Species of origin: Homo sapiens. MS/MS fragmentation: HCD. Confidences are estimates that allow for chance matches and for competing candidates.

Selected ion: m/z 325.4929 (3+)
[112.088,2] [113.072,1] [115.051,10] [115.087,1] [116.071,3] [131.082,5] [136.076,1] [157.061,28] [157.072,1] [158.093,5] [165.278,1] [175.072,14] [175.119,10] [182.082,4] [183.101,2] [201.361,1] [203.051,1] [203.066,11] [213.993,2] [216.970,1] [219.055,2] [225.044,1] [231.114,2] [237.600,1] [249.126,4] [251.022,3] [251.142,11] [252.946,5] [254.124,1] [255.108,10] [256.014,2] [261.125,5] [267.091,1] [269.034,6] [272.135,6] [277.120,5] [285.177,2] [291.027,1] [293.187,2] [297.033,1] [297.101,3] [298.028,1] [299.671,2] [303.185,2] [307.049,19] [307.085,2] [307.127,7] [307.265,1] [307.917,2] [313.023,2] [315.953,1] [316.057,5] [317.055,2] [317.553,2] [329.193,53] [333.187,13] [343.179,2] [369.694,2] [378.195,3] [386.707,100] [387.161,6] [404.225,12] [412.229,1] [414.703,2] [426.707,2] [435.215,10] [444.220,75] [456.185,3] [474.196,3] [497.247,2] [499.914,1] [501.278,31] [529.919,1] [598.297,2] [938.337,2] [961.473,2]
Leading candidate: SDDRPAGTR
Assignment confidence: very strong
PTMs: none | Molecular formula: C37H63N15O16 | Theoretical neutral mass: 973.4577 Da | Matched intensity: 67% | Backbone bonds with an ion: 7 of 8 | Species: Homo sapiens | Neutral mass: 973.457 Da | Order not fixed by the main ion series: G7-T8
Peaks accounted for: R-NH3 immonium (112.088), y1-NH3 (158.093), a2 (175.072), y1 (175.119), b2 (203.066), b4^2 (237.600), y5^2 (251.142), DR internal (272.135), b5-H2O^2 (277.120), y6^2 (329.193), y3 (333.187), y7-NH3^2 (378.195), y7^2 (386.707), DDR internal (387.161), y4 (404.225), y8-H2O^2 (435.215), y8^2 (444.220), b4-H2O (456.185), b4 (474.196), y5 (501.278)